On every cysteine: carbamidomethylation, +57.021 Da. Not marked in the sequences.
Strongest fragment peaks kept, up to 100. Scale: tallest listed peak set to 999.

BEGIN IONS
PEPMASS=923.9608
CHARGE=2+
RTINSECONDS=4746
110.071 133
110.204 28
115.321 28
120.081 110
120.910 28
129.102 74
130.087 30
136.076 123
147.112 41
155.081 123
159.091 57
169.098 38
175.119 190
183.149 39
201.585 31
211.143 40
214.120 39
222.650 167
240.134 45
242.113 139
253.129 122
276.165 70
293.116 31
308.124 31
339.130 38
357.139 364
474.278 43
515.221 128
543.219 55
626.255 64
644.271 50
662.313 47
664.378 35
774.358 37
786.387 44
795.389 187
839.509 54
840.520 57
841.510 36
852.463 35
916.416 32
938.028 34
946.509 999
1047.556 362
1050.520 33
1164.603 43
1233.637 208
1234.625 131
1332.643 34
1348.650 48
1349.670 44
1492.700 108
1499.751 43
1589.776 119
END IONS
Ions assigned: y1 +R (175.119); y2 +T (276.165); y5 +QFI (664.378); y8 +PNA (946.509); y9 +T (1047.556); y10 +W (1233.637); y11 +D (1348.650); y14 +PGS (1589.776); y14²⁺ (795.389); y14-H2O²⁺ (786.387); b2-H2O (240.134); internal PG (155.081); internal LP-CO (183.149); internal LP (211.143); internal PGS (242.113); internal PGSD (357.139); internal PGSDW (543.219); internal PGSDWT (644.271); immonium F (120.081); immonium W (159.091)
Hits: {"(carb)-TLPGSDWTPNAQFITR": "secure, 99%"}
Modified residues: carbamylation on the N-terminus; Calculated mass: 1845.9010 Da; Precursor error: +3.3 ppm; Explained intensity: 62%; From protein: Methionine--tRNA ligase, cytoplasmic (MARS1, P56192); Residues: 468-483; Neutral mass: 1845.907 Da

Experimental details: Sample species: Homo sapiens. Sample details: material: liver tissue; method: LC-MS/MS, Q Exactive HF. The protease here was trypsin. Fragmentation mode: HCD.